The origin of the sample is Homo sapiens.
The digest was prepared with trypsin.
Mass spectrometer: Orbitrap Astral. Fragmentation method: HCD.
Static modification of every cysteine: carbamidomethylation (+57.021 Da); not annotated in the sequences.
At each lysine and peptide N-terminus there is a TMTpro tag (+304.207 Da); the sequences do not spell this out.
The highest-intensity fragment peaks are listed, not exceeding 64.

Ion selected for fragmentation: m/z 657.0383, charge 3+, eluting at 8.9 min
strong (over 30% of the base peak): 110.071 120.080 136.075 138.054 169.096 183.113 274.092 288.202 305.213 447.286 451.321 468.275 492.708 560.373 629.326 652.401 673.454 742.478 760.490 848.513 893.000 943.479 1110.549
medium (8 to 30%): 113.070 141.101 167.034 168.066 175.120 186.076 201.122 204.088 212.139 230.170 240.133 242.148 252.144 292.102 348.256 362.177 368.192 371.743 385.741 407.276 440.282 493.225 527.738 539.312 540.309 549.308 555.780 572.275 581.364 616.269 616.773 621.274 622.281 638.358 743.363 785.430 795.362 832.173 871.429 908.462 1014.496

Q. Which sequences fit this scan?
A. AAILSVPAAQNPEDLR
Certainty: 0.99

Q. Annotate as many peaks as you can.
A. 288.202 [y2], 1110.549 [y10], 447.286 [b2], 742.478 [b5-H2O], 560.373 [b3], 760.490 [b5], 673.454 [b4], 629.326 [y5], 305.213 [cleaved tag], 743.363 [y6], 240.133 [PAA internal], 348.256 [a1], 175.120 [y1], 871.429 [y7], 555.780 [y10^2+], 368.192 [PAAQ internal]

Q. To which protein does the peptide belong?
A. GATOR1 complex protein NPRL3 (NPRL3, Q12980), residues 496 to 511.

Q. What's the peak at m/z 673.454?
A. The ion observed at m/z 673.454 is b4. It represents the first 4 residues (AAIL), charge 1+.